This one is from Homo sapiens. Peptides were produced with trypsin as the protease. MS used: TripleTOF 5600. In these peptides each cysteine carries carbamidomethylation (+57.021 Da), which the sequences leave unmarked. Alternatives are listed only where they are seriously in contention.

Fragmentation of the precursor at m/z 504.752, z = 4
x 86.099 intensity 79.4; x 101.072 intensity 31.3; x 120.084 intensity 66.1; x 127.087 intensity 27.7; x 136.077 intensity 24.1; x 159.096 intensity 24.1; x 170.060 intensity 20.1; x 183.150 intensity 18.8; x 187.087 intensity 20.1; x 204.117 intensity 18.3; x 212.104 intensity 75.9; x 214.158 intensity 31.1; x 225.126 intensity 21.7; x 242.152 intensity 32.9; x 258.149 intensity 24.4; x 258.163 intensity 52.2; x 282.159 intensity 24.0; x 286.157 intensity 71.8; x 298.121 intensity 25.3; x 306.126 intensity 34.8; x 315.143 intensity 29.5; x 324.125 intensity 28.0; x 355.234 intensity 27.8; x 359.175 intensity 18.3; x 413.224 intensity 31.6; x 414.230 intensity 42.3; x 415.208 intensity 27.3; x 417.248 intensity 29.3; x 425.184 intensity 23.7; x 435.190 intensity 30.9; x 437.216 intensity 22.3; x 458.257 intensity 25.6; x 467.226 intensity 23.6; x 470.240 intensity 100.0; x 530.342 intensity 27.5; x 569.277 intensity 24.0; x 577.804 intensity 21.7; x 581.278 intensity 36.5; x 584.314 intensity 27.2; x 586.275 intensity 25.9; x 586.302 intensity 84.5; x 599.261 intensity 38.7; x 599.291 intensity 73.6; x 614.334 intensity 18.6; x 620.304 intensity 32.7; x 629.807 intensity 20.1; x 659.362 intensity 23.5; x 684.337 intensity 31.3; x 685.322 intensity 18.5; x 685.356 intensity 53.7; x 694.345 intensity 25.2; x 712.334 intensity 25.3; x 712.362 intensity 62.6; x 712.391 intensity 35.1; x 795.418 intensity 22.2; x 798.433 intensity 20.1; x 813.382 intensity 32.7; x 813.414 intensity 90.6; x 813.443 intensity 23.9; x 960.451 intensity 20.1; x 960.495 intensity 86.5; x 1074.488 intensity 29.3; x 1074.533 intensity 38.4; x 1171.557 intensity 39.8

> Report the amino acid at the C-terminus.
The residue is lysine (K).

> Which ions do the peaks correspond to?
470.240 is y4, 813.414 is y7, 960.495 is y8, 586.302 is y10 2+, 86.099 is Imm-L/I, 599.291 is y5, 286.157 is b2, 120.084 is Imm-F, 712.362 is y6, 258.163 is a2, 1171.557 is y10, 1074.533 is y9, 581.278 is y5-H2O, 413.224 is y3, 101.072 is Imm-Q, 584.314 is b5, 694.345 is y6-H2O, 258.149 is y2-H2O, 437.216 is internal-LEGH, 795.418 is y7-H2O, 629.807 is y11 2+, 359.175 is internal-PNF

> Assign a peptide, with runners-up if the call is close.
1) VWQLGSSSPNFTLEGHEK (confidence 99%)

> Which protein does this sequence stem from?
Coatomer subunit beta' (COPB2, P35606), residues 169 to 186.